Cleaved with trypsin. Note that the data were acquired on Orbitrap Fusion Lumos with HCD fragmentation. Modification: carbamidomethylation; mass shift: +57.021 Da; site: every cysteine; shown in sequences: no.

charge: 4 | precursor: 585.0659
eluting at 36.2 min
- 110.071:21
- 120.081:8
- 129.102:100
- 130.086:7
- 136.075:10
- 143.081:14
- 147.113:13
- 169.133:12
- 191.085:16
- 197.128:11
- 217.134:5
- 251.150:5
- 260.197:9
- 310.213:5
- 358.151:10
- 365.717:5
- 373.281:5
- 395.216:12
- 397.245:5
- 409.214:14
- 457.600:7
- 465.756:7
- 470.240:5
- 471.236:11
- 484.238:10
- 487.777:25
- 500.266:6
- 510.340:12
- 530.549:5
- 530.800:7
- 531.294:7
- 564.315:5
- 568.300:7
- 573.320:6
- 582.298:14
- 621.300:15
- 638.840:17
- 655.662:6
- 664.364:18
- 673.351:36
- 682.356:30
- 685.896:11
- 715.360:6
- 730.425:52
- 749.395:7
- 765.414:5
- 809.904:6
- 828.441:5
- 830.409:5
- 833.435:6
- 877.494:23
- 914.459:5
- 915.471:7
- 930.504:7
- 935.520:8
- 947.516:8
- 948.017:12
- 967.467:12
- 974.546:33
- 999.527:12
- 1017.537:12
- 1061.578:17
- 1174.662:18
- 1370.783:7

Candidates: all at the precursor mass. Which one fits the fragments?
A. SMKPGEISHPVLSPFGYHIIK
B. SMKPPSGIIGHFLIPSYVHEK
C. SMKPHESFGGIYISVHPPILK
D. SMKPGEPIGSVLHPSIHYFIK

Candidate A: SMKPGEISHPVLSPFGYHIIK. Matched b and y ions per candidate: 25 for A, 3 for B, 6 for C and 4 for D.

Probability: 99%
Peak labels: [(147.113, "y_1"), (260.197, "y_2"), (373.281, "y_3"), (510.340, "y_4"), (730.425, "y_6"), (365.717, "y_6++"), (877.494, "y_7"), (974.546, "y_8"), (487.777, "y_8++"), (1061.578, "y_9"), (531.294, "y_9++"), (1174.662, "y_10"), (1370.783, "y_12"), (685.896, "y_12++"), (457.600, "y_12+++"), (947.516, "y_17++"), (664.364, "y_18+++"), (530.549, "y_19++++"), (830.409, "b_8"), (967.467, "b_9"), (484.238, "b_9++"), (582.298, "b_11++"), (638.840, "b_12++"), (682.356, "b_13++"), (914.459, "b_17++"), (655.662, "b_18+++"), (129.102, "y_1-H2O"), (130.086, "y_1-NH3"), (673.351, "b_13-H2O++"), (191.085, "a_2"), (169.133, "internal-PV-CO"), (197.128, "internal-PV"), (251.150, "internal-HI"), (310.213, "internal-PVL"), (358.151, "internal-GYH"), (397.245, "internal-PVLS"), (471.236, "internal-GYHI"), (621.300, "internal-PGEISH"), (715.360, "internal-PFGYHI"), (110.071, "immonium H"), (120.081, "immonium F"), (136.075, "immonium Y"), (530.800, "y_19++++ M+1"), (948.017, "y_17++ M+1")]